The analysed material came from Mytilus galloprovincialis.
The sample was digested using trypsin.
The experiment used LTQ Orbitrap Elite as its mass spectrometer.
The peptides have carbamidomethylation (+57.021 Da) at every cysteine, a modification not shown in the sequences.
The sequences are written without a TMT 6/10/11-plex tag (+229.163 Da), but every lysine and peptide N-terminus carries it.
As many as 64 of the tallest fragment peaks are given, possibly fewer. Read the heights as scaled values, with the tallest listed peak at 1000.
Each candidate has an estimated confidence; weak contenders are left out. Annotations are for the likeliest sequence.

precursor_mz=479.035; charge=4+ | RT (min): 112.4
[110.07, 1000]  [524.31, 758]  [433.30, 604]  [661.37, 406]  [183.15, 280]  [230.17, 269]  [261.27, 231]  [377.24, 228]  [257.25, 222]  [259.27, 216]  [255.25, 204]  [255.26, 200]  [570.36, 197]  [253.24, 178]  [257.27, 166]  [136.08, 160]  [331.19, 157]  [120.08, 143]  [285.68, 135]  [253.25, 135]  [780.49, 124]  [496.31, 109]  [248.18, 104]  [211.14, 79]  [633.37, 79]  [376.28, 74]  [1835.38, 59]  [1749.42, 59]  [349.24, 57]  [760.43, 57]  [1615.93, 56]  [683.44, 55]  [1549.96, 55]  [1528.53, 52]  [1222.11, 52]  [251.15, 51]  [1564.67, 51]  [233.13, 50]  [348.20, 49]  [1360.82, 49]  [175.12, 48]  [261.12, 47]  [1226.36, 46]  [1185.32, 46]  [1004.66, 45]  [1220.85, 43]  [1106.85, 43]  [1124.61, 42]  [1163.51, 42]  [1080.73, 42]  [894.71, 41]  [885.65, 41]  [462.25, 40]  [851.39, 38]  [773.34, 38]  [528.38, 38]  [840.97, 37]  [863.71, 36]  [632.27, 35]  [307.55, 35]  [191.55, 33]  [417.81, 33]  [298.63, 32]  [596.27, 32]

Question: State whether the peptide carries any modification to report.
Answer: Modifications to report: none.

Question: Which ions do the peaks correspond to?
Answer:
110.07: imm H
120.08: imm F
136.08: imm Y
183.15: internal-PI-CO
211.14: internal-PI
230.17: whole tag
233.13: internal-YP-CO
251.15: internal-LH
261.12: internal-YP
285.68: y3++
331.19: b3++
348.20: internal-PLH
349.24: a1
376.28: y1
377.24: b1
433.30: y2
462.25: b5++
496.31: a2
524.31: b2
570.36: y3
633.37: a3
661.37: b3
683.44: y4
760.43: b4
780.49: y5

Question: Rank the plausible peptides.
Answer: FFHVYPIPLHGK (99%)

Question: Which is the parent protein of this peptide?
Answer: Large subunit ribosomal protein L27 (MGAL_10B013625, A0A8B6BYT3), residues 138 to 149 (other genes whose proteins hold it: 1).

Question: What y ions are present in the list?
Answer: y1, y2, y3, y4 and y5.

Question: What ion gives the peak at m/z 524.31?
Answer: The identity of the m/z 524.31 peak is b2: the first 2 residues (FF), charge 1+.

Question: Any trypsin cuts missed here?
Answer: None present.